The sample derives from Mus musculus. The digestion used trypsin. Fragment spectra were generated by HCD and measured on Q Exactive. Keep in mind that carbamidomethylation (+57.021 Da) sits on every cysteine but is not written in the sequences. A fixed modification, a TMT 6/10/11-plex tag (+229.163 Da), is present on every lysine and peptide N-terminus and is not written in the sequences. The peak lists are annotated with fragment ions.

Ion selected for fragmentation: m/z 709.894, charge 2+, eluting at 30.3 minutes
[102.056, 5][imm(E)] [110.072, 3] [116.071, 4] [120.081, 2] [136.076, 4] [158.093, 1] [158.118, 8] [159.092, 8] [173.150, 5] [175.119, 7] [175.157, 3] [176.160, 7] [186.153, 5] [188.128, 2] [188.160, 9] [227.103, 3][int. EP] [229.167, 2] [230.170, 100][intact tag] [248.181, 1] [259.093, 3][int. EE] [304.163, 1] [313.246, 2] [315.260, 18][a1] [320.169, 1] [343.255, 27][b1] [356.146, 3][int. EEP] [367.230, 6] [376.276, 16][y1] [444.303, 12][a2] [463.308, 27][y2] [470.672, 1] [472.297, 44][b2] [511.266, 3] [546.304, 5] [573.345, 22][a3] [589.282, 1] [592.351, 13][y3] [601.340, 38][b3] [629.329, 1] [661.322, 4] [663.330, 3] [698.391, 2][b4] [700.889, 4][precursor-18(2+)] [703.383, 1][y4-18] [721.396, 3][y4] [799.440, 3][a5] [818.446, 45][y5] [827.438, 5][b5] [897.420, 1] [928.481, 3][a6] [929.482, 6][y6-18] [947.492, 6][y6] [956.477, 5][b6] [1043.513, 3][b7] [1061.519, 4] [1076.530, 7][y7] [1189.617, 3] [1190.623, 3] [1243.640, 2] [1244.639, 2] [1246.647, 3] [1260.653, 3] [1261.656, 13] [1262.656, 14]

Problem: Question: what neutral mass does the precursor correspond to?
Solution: The m/z less the proton mass (1.00728), all multiplied by 2, is 1417.773 Da.

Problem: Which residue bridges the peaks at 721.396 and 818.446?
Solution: The separation is 97.050, consistent with proline (P) at residue mass 97.053.

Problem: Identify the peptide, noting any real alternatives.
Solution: LEEPEESK [99%]